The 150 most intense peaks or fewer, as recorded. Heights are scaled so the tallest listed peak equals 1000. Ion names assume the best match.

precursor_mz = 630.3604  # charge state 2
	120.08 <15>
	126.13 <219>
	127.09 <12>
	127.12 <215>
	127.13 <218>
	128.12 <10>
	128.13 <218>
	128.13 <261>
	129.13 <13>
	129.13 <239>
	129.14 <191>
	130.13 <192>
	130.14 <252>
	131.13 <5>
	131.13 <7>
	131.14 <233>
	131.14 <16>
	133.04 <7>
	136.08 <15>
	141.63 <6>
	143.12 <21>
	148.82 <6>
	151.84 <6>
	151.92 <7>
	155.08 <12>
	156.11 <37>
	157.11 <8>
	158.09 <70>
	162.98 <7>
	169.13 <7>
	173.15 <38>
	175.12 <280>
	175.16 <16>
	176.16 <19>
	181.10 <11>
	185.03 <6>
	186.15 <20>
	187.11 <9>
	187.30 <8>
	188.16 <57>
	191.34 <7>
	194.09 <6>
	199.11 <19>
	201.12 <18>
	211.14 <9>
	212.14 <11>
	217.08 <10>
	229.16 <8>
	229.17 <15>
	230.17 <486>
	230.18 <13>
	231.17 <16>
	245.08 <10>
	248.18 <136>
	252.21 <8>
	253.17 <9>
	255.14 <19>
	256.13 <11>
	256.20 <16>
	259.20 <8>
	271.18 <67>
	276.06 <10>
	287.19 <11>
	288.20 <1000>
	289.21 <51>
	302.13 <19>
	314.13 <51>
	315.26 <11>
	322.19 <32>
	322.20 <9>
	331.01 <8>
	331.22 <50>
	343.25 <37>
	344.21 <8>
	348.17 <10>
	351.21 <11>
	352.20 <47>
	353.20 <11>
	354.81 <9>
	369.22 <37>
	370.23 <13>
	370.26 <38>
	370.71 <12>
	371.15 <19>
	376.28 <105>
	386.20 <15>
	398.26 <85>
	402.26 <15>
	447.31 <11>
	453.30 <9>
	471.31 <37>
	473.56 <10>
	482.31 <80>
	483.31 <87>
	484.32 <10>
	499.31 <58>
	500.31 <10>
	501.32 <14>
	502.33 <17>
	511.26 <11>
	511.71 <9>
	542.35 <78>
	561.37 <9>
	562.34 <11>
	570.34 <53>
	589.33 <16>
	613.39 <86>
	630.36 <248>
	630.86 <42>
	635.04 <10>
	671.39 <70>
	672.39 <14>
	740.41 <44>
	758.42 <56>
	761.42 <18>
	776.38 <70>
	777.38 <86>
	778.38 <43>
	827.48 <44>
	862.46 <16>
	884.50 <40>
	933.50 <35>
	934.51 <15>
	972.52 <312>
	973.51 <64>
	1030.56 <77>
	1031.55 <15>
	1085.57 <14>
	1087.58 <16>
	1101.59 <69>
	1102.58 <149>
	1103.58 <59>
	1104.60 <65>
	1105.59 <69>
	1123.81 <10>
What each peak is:
| m/z | ion |
|---|---|
| 175.12 | y_1 +R |
| 288.20 | y_2 +L |
| 589.33 | y_5 +SVD |
| 761.42 | y_7 +AT |
| 862.46 | y_8 +T |
| 933.50 | y_9 +A |
| 398.26 | b_2 +[TMT6plex]-PA |
| 499.31 | b_3 +T |
| 570.34 | b_4 +A |
| 671.39 | b_5 +T |
| 758.42 | b_6 +S |
| 972.52 | b_8 +VD |
| 157.11 | y_1-H2O |
| 158.09 | y_1-NH3 |
| 271.18 | y_2-NH3 |
| 386.20 | y_3-NH3 |
| 740.41 | b_6-H2O |
| 370.26 | a_2 |
| 471.31 | a_3 |
| 542.35 | a_4 |
| 630.36 | precursor^2+ |
| 187.11 | SV internal |
| 302.13 | SVD internal |
| 230.17 | whole tag |
| 126.13 | tag reporter |
| 127.12 | tag reporter |
| 127.13 | tag reporter |
| 128.12 | tag reporter |
| 128.13 | tag reporter |
| 128.13 | tag reporter |
| 129.13 | tag reporter |
| 129.13 | tag reporter |
| 129.14 | tag reporter |
| 130.13 | tag reporter |
| 130.14 | tag reporter |
| 131.13 | tag reporter |
| 131.14 | tag reporter |
| 131.14 | tag reporter |
| 231.17 | whole tag 13C |
| 289.21 | y_2 13C |
| 500.31 | b_3 13C |
| 630.86 | precursor^2+ 13C |
| 672.39 | b_5 13C |
| 934.51 | y_9 13C |
Candidate: [TMT6plex]-PATATSVDLR
Match probability: 0.99
Modifications: a TMT 6/10/11-plex tag on the N-terminus | Elemental formula: C51[13C]4H95N14[15N]O18 | Calculated monoisotopic mass: 1258.7084 Da | Precursor error: -1.7 ppm | Matched intensity: 69% | Bond coverage: 8 of 9 | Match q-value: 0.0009 | Neutral mass: 1258.706 Da | Peptide ends: one end was not made by the enzyme

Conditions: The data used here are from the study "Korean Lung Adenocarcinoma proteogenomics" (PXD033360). Species of origin: Homo sapiens. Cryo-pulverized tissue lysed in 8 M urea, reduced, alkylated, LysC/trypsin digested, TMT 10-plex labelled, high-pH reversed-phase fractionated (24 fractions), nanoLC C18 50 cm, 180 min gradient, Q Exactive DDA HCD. Proteolysis was carried out with trypsin. Instrument = Q Exactive; fragmentation = HCD.